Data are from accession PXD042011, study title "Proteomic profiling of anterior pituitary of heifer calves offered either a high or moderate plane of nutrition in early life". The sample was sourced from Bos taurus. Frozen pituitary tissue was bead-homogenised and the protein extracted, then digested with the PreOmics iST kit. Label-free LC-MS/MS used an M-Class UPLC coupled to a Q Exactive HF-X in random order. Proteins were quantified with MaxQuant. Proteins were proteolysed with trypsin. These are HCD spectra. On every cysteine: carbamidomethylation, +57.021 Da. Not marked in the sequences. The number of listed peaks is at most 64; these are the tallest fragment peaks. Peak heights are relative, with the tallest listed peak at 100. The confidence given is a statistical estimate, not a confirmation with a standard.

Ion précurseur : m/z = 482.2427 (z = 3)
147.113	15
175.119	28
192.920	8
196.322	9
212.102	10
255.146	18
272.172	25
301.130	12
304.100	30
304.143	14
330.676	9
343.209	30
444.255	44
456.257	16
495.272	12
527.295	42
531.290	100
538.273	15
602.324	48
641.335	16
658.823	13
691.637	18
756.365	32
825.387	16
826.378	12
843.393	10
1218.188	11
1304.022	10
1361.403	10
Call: IRDAANDSASTAPR
Chance of being right: 99%
PTMs: none; Chemical formula: C57H97N21O23; Error: -0.2 ppm; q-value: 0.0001; Source protein: Oxidation resistance protein 1 (OXR1, A5PKL1); Taxon: Bos taurus; Observed mass: 1443.706 Da; Stretches of unproven order: I1-A4
Peak labels: 175.119: y1; 272.172: y2; 343.209: y3; 444.255: y4; 531.290: y5; 602.324: y6; 456.257: b4; 527.295: b5; 641.335: b6; 756.365: b7; 843.393: b8; 255.146: y2-17; 825.387: b8-18; 826.378: b8-17